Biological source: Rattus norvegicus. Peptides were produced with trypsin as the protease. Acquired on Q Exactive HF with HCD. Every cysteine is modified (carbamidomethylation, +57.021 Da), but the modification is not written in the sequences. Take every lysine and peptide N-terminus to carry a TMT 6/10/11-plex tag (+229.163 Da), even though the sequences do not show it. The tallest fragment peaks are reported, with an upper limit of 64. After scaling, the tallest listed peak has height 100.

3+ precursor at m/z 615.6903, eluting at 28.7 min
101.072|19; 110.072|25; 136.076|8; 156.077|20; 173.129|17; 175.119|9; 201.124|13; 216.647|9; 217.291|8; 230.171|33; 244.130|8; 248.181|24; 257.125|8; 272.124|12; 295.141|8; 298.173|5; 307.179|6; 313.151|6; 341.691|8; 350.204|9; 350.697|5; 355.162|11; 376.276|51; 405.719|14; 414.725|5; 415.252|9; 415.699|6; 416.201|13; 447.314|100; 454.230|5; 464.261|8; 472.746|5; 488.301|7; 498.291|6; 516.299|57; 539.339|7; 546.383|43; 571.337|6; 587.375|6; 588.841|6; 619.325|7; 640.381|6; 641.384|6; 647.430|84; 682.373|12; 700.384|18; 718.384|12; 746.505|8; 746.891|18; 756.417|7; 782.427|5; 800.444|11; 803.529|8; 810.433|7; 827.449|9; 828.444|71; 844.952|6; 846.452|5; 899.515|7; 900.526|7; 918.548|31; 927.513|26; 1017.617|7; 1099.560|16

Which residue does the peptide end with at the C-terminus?
Lysine, i.e. K.

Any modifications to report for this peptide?
Yes (deamidation on N8).

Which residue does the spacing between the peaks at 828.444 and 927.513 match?
The peaks are 99.069 apart, matching valine (V) with residue mass 99.068.

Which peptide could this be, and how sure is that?
1. ANTPSQVN[Deamidated]GVTVAK: 0.98

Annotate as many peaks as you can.
447.314 y2, 647.430 y4, 828.444 b6, 516.299 b3, 376.276 y1, 546.383 y3, 230.171 intact tag, 918.548 y7, 927.513 b7, 101.072 immonium Q, 700.384 b5, 173.129 int. VT-28, 1099.560 b9, 201.124 int. VT, 682.373 b5-18, 272.124 int. VN[Deamidated]G, 800.444 a6, 415.252 b2, 746.505 y5, 295.141 int. NTP-18, 488.301 a3, 900.526 a7+i, 899.515 a7, 810.433 b6-18, 1017.617 y8, 498.291 b3-18, 313.151 int. NTP